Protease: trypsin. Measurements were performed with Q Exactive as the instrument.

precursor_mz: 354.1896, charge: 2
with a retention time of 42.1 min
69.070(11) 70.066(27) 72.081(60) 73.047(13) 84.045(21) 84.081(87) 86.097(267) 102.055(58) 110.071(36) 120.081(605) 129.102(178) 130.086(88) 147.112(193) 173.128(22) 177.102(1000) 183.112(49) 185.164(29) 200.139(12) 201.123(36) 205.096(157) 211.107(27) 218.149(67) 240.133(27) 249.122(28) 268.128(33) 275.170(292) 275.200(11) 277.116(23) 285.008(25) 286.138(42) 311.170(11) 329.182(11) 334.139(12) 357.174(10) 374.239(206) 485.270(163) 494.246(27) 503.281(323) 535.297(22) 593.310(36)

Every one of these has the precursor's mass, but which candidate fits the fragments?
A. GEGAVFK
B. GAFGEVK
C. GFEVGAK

C, sequence GFEVGAK. Series b and y, matched ions: 1 for A, 1 for B and 7 for C.

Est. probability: 99%
Marked peaks: 72.081 = immonium V, 84.045 = immonium E-H2O, 84.081 = immonium K-NH3, 102.055 = immonium E, 120.081 = immonium F, 129.102 = y1-H2O, 130.086 = y1-NH3, 147.112 = y1, 177.102 = a2, 200.139 = y2-H2O, 201.123 = y2-NH3, 205.096 = b2, 218.149 = y2, 249.122 = internal FE-CO, 268.128 = internal EVG-H2O, 275.170 = y3, 277.116 = internal FE, 286.138 = internal EVG, 334.139 = b3, 357.174 = internal EVGA, 374.239 = y4, 485.270 = y5-H2O, 503.281 = y5